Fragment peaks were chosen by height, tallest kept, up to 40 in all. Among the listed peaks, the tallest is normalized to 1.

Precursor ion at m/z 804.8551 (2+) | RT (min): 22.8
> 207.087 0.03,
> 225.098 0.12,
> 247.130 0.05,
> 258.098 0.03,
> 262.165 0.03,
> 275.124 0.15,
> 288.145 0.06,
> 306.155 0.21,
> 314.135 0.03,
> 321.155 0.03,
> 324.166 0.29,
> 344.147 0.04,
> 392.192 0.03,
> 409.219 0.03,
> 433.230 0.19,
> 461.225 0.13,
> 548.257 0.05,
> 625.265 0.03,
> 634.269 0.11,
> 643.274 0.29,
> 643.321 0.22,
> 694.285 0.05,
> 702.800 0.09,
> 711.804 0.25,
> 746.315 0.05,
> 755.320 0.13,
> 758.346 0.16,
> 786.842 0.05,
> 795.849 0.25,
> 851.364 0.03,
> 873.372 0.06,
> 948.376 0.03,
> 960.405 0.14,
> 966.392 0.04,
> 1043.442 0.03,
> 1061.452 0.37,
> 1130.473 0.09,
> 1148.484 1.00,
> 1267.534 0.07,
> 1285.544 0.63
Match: VSHHSTSDDSFAYR (prob. 99%)
PTMs: none
Chemical formula: C68H97N21O25
Matched intensity: 94%
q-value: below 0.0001
From protein: 2-oxoisovalerate dehydrogenase subunit alpha (CTHT_0043530, G0S8V2)
Protein positions: 345-358
Taxon: Chaetomium thermophilum
Measured neutral mass: 1607.696 Da
Peaks accounted for:
y10 1148.48
y11 1285.54
y9 1061.45
b3 324.17
y11²⁺ 643.27
p-H2O²⁺ 795.85
y12²⁺ 711.80
y5 643.32
b3-H2O 306.16
a4 433.23
y6 758.35
int HH 275.12
y8 960.41
b4 461.23
y13²⁺ 755.32
int SH 225.10
y11-H2O²⁺ 634.27
y10-H2O 1130.47
y12-H2O²⁺ 702.80
y11-H2O 1267.53
y7 873.37
int HH-CO 247.13
b5 548.26
y13-H2O²⁺ 746.32
b9 966.39
b9-H2O 948.38
y9-H2O 1043.44
b8 851.36
y2-NH3 321.16
y3 409.22
int SH-H2O 207.09
y3-NH3 392.19

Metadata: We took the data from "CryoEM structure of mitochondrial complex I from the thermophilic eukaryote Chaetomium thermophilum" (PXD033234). Biological source: Thermochaetoides thermophila. Proteins were proteolysed with trypsin. Tandem mass spectra were obtained on Orbitrap Fusion Lumos by means of HCD fragmentation.